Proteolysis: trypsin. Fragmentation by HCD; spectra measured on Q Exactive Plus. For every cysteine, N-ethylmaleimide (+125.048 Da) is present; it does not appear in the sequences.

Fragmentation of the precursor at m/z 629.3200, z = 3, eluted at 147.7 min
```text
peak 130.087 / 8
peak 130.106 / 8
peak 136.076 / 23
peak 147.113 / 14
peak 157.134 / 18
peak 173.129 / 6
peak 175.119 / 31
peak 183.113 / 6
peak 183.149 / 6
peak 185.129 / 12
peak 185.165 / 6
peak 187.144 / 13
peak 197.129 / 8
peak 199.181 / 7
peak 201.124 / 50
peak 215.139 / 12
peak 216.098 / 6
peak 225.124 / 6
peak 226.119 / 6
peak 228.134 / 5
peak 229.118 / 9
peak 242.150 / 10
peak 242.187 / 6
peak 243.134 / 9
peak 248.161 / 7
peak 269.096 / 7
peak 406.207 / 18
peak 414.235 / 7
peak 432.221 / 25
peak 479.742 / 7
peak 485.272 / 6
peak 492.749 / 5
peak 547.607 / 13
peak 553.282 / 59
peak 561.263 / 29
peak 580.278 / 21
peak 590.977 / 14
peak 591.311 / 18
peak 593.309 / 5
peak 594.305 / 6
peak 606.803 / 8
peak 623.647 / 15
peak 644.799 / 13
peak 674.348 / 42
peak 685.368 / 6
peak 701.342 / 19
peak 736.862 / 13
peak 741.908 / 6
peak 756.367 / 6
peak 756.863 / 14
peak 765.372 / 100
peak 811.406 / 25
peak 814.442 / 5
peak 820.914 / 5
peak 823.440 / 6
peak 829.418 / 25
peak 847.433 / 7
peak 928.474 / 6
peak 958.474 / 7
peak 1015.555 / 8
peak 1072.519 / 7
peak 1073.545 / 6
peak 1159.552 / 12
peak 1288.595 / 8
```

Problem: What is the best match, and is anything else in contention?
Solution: DLKGALESNFHLEGAER (high, 99%)

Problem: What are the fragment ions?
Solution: 157.134 internal AL-CO, 175.119 y1+, 185.129 internal AL, 201.124 a2+, 215.139 internal LE-CO, 225.124 internal LE-H2O, 229.118 b2+, 242.150 internal GAL, 242.187 internal LK, 243.134 internal LE, 406.207 y7++, 414.235 b4+, 432.221 y4+, 479.742 y8++, 485.272 b5+, 553.282 y15+++, 561.263 y5+, 580.278 y10++, 590.977 y16+++, 591.311 y16+++ isotope, 606.803 b11++, 623.647 precursor-NH3+++, 644.799 y11++, 674.348 y6+, 701.342 y12++, 736.862 y13++, 756.863 y14-NH3++, 765.372 y14++, 811.406 y7+, 829.418 y15++, 928.474 b9+, 958.474 y8+, 1072.519 y9+, 1159.552 y10+, 1288.595 y11+